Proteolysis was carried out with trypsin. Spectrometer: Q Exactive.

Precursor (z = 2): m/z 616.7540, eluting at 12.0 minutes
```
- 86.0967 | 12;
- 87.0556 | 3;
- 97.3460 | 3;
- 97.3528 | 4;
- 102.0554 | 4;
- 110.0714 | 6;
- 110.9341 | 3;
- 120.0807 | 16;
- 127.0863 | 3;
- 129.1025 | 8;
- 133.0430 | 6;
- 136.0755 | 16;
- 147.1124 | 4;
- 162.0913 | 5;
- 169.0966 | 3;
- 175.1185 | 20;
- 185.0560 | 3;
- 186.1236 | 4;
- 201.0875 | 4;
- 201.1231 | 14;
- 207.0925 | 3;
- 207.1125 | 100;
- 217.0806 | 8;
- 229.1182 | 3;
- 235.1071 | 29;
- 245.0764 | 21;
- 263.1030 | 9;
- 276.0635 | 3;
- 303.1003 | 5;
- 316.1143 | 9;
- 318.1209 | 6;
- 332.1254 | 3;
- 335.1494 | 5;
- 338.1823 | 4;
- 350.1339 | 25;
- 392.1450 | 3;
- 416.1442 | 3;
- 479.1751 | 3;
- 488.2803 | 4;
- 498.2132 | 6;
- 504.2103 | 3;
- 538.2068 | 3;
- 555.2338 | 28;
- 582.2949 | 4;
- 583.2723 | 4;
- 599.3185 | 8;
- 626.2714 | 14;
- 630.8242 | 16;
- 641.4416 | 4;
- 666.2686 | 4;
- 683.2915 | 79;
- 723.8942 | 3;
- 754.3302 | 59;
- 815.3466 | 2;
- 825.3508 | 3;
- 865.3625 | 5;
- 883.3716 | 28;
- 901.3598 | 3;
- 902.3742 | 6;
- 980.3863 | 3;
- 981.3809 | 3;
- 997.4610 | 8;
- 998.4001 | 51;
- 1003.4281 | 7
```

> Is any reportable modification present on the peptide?
Yes. Modification list: carbamidomethylation on C10.

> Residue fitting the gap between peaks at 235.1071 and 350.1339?
Gap of 115.0268 observed, consistent with residue mass 115.0269 for aspartate (D).

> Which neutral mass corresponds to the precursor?
In daltons, 1231.493, from (m/z − 1.00728) × 2.

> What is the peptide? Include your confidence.
SFDEAGAGYC[Carbamidomethyl]R (high, 99%)

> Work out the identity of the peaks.
207.1125 a2
683.2915 y6
754.3302 y7
998.4001 y9
235.1071 b2
883.3716 y8
555.2338 y4
350.1339 b3
245.0764 internal DE
175.1185 y1
136.0755 Y immonium
120.0807 F immonium
626.2714 y5
263.1030 internal FD
316.1143 internal DEA
217.0806 internal DE-CO
498.2132 y3
133.0430 C(cam) immonium
318.1209 y2-NH3
335.1494 y2
865.3625 y8-H2O
666.2686 y6-NH3
102.0554 E immonium
201.0875 internal EA
392.1450 internal FDE
332.1254 b3-H2O
479.1751 b4
981.3809 y9-NH3
980.3863 y9-H2O
538.2068 y4-NH3